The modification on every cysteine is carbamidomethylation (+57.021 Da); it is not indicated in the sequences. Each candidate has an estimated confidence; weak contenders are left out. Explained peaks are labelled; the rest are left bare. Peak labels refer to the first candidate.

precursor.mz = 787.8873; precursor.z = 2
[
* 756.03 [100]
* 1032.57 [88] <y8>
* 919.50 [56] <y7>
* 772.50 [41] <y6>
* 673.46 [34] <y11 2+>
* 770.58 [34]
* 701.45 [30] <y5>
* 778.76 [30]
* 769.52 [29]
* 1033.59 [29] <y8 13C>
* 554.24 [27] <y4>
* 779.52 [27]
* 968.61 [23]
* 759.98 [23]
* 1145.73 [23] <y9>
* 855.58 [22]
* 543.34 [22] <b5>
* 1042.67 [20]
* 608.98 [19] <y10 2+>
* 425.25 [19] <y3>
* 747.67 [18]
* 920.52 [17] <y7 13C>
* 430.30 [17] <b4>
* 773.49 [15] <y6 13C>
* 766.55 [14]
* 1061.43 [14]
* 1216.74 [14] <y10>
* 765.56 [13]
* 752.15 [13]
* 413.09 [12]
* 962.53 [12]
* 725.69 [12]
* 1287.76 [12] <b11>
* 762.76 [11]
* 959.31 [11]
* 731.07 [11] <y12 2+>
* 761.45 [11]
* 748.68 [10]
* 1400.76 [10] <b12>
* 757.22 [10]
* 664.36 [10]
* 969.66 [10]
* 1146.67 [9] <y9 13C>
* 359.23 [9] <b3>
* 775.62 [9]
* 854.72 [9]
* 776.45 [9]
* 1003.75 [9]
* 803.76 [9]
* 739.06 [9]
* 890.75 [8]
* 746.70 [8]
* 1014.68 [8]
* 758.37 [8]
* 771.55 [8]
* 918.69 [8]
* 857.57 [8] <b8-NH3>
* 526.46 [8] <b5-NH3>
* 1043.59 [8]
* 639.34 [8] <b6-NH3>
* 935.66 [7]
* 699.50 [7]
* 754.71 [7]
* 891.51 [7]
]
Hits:
1. NDEAIIM[+15.9949]AFEHIR, probability 99%
Formula: C68H107N19O22S
Calculated monoisotopic mass: 1573.7559 Da
Mass error: +2.6 ppm
Explained intensity: 46%
Bonds covered: 12 of 12
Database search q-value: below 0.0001
Protein's organism: Staphylococcus aureus
Order not shown by the fragments: none

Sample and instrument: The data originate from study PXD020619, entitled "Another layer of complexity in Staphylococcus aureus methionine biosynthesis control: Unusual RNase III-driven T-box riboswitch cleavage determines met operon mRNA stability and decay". Sample species: Staphylococcus aureus subsp. aureus str. Newman. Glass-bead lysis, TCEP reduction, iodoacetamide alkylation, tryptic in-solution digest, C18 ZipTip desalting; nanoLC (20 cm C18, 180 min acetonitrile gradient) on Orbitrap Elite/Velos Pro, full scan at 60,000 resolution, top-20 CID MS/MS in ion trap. Sample details: strain: Newman; material: cells; medium: chemically defined medium without methionine; treatment: methionine addition after methionine deprivation; dose: 10 mM methionine; time: 60 min after methionine addition; method: Orbitrap Elite, label-free. Peptides were produced with trypsin as the protease. Peptide fragmentation: CID. Expect fragment mass errors of up to 0.5 m/z.